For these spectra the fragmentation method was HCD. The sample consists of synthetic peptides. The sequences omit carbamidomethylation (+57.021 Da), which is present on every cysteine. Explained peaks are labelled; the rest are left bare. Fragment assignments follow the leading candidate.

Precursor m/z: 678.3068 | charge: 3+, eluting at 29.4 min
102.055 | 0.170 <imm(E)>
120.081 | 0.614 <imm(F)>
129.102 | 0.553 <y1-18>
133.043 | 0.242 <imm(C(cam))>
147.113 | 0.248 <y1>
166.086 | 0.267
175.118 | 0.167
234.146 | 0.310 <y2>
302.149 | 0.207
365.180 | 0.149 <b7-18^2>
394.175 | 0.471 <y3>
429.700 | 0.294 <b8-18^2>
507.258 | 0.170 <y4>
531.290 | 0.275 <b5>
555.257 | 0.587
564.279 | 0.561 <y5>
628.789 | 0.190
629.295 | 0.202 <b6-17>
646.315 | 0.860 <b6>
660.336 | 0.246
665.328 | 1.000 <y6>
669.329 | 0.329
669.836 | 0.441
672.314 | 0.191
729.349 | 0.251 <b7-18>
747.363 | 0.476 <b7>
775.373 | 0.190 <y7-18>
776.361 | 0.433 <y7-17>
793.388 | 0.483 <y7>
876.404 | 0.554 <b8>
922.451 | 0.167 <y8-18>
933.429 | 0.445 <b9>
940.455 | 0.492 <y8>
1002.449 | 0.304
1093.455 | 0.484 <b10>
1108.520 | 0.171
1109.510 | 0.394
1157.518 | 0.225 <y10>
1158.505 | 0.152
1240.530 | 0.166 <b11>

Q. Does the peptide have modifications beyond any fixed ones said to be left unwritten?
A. No.

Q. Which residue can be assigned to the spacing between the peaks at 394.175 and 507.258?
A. They sit 113.083 apart, and that matches leucine or isoleucine (L/I) (residue mass 113.084).

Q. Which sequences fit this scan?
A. RSSSLDTEGCFQTGLCSK 0.99

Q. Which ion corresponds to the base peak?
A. m/z 665.328 is identified as y6, representing the last 6 residues (TGLCSK), charge 1+.

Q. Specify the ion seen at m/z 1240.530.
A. m/z: 1240.530 | Ion: b11 | Description: the first 11 residues (RSSSLDTEGCF), charge 1+

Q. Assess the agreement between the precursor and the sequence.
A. Calculated m/z: 678.3069; error: -0.2 ppm.

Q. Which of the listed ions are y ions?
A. y1, y2, y3, y4, y5, y6, y7, y8 and y10.